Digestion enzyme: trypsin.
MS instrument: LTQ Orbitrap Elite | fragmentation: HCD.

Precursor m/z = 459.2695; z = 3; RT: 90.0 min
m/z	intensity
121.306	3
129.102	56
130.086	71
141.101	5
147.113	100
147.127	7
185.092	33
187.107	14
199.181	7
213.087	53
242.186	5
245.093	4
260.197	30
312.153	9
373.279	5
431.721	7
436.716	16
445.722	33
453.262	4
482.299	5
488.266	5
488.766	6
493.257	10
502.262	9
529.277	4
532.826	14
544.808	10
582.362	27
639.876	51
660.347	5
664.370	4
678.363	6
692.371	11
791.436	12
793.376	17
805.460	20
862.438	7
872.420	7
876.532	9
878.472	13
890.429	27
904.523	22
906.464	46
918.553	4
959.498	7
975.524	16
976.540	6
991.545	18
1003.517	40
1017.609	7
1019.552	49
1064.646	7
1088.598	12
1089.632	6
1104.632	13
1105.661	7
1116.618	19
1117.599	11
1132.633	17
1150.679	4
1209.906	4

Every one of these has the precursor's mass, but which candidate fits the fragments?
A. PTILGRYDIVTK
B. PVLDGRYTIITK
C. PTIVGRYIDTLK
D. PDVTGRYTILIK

Answer D: PDVTGRYTILIK.

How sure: 99%
Marked peaks: 147.113 -> y1 +K; 260.197 -> y2 +I; 373.279 -> y3 +L; 482.299 -> y8^2+; 1064.646 -> y9 +T; 532.826 -> y9^2+; 582.362 -> y10^2+ +V; 639.876 -> y11^2+ +D; 213.087 -> b2 +PD; 312.153 -> b3 +V; 890.429 -> b8; 445.722 -> b8^2+; 1003.517 -> b9 +I; 502.262 -> b9^2+; 1116.618 -> b10 +L; 129.102 -> y1-H2O; 130.086 -> y1-NH3; 242.186 -> y2-H2O; 872.420 -> b8-H2O; 436.716 -> b8-H2O^2+; 493.257 -> b9-H2O^2+; 185.092 -> a2; 862.438 -> a8; 975.524 -> a9; 453.262 -> prec-H2O^3+